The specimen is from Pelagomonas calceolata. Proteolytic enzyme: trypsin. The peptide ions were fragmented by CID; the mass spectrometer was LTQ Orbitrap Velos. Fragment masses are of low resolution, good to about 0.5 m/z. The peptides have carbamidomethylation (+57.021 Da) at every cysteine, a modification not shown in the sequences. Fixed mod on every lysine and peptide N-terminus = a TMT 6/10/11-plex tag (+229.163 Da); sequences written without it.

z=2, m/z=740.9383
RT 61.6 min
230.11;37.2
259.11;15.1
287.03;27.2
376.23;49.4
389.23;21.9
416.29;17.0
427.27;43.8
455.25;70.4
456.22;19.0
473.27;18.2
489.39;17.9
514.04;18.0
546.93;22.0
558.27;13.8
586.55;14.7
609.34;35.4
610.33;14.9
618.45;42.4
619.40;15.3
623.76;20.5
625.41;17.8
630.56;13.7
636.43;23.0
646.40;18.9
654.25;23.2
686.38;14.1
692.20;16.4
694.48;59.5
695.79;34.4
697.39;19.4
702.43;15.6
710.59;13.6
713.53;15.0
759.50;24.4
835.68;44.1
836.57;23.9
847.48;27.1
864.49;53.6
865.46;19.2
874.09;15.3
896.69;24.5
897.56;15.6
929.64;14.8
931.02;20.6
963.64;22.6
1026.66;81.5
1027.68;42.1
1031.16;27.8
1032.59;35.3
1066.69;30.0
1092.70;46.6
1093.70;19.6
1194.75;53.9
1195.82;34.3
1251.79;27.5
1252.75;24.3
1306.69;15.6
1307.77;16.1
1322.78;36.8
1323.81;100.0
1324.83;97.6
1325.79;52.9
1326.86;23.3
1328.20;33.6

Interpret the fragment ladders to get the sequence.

Precursor: m/z 740.9383; charge: 2+; neutral mass: 1479.862 Da.

y fragments, read from the C-terminus, starting with one water and one proton (19.018):
y? 389.23: +370.21 = a gap (residues unknown)
y? 646.40: +257.17 = maybe A + W, or C(+57.02) + P, or E + Q, or R + T; order not shown
y? 759.50: +113.10 = L/I
y? 929.64: +170.14 = maybe A + V, or G + L/I; order not shown
y? 1026.66: +97.02 = P
y? 1194.75: +168.09 = maybe A + P; order not shown
Going from the last y ion to the whole peptide (MH+): 286.12 = G with the terminal +229.16

b-ion ladder, read starting at the N-terminus, from a single proton (1.007):
b1 287.03: +286.02 = G with the terminal +229.16
b3 455.25: +168.22 = maybe A + P; order not shown
b5 609.34: +154.09 = maybe G + P; order not shown
b7 835.68: +226.34 = maybe E + P, or L/I + L/I; order not shown
b8 963.64: +127.96 = Q
b9 1092.70: +129.06 = E
b11 1306.69: +213.99 = maybe D + V, or L/I + T; order not shown
Gap between the last b ion and the whole peptide (MH+, less water): 156.17 = R

Between the cleavages of b 609.34 and y 929.64, by the precursor mass: 57.10 = G
Between the cleavages of b 609.34 and y 759.50, by the precursor mass: 113.04 = L/I

From these steps alone: G<gap 168.22>PGLLQE<gap 213.99>R. Read L as L or I.

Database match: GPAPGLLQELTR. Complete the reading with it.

168.22: PA, 168.090 by calculation
213.99: LT, 214.132 by calculation
The peptide's calculated mass is 1479.861 Da.

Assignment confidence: near certain, 99%
Peak labels:
1026.66	y9
455.25	b3
1194.75	y11
1092.70	b9
835.68	b7
427.27	a3
1027.68	y9 isotope
609.34	b5
1195.82	y11 isotope
287.03	b1
759.50	y6
836.57	b7 isotope
963.64	b8
389.23	y3
1093.70	b9 isotope
456.22	b3 isotope
646.40	y5
514.04	y9^2
1307.77	b11 isotope
1306.69	b11
259.11	a1 or y2-NH3
610.33	b5 isotope
929.64	y8